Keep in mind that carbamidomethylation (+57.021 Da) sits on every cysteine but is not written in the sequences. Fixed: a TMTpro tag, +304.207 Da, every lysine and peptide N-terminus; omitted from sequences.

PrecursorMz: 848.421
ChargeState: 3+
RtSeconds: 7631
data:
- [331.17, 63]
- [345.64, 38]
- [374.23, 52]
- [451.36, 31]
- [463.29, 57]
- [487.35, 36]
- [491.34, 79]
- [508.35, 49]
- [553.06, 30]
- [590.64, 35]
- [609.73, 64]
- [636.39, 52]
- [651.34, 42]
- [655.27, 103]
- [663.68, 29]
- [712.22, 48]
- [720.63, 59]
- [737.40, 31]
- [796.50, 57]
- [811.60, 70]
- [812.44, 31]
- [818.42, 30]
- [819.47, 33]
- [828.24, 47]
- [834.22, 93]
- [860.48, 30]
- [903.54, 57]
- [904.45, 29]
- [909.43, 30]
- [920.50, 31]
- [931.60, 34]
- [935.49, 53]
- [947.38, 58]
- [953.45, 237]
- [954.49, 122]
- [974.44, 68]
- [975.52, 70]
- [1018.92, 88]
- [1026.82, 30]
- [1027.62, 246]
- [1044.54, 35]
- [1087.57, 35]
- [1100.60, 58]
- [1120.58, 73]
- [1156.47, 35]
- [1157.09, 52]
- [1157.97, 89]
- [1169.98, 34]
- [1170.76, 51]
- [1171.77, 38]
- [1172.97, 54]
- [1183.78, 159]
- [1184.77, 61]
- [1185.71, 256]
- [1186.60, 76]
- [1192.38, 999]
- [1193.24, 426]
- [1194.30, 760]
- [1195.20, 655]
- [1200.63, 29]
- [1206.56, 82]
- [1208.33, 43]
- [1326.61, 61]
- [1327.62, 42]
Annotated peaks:
| m/z | ion |
|---|---|
| 331.17 | y(2) +RR |
| 819.47 | y(6) |
| 920.50 | y(7) +T |
| 491.34 | b(1) +W |
| 651.34 | b(2) +C |
| 953.45 | b(5) +SNT |
| 1326.61 | b(8) +PFE |
| 974.44 | y(8)-NH3 |
| 834.22 | b(4)-H2O |
| 935.49 | b(5)-H2O |
| 463.29 | a(1) |
| 954.49 | b(5)+i |
| 1327.62 | b(8)+i |
Proposed peptide: WCSNTPFELIATEETERR (99%)
Modified residues: only the fixed ones | Formula: C104[13C]7H172N28[15N]2O36S | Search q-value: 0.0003 | Source protein: Maturin (MTURN, Q8N3F0) | Residues: 13-30 | Protein's organism: Homo sapiens | Neutral mass: 2542.241 Da | Order not fixed by the main ion series: S3-T5, P6-E8, L9-A11, E13-E16

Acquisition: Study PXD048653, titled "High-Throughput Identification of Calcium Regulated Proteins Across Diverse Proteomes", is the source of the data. The sample was prepared from Homo sapiens. The protease here was trypsin. The measurements used Orbitrap Eclipse as the mass spectrometer and CID for fragmentation. Fragments were measured at unit resolution, so match them within 0.5 m/z.